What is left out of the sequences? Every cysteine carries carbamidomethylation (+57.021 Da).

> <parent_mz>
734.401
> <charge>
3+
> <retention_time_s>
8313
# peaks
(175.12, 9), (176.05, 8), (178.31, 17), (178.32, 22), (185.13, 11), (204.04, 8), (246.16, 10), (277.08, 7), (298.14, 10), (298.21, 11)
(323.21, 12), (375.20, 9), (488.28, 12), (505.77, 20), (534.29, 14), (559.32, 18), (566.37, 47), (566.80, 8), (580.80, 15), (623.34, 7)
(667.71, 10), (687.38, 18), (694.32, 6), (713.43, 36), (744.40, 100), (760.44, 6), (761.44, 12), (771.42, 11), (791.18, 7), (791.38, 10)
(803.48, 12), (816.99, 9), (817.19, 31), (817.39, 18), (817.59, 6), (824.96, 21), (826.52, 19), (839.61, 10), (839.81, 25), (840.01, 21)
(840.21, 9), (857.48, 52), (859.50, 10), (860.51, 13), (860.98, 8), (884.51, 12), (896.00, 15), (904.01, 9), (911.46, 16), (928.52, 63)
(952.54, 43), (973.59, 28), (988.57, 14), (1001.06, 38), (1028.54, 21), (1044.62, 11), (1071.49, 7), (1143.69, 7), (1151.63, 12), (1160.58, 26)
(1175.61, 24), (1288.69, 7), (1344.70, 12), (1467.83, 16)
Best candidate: IKGITEEIM[+15.9949]EIALGQALEAR
Conf.: 99%
Theoretical neutral mass: 2200.1773 Da
Share of listed intensity explained: 33%
Bond coverage: 12 of 19
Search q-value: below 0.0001
Order not shown by the fragments: I1-E7, M9-E10
Ions assigned:
m/z 175.12: y1
m/z 246.16: y2
m/z 375.20: y3
m/z 488.28: y4
m/z 559.32: y5
m/z 687.38: y6
m/z 744.40: y7
m/z 857.48: y8
m/z 928.52: y9
m/z 771.42: b7
m/z 884.51: b8
m/z 1160.58: b10
m/z 580.80: b10 2+
m/z 1344.70: b12
m/z 298.21: int. IAL

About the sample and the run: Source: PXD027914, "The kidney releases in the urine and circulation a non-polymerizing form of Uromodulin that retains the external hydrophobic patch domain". The sample: organism: Homo sapiens; method: Orbitrap Fusion Lumos, trypsin digest, EThcD. The enzyme used for digestion was trypsin. Fragmentation by HCD.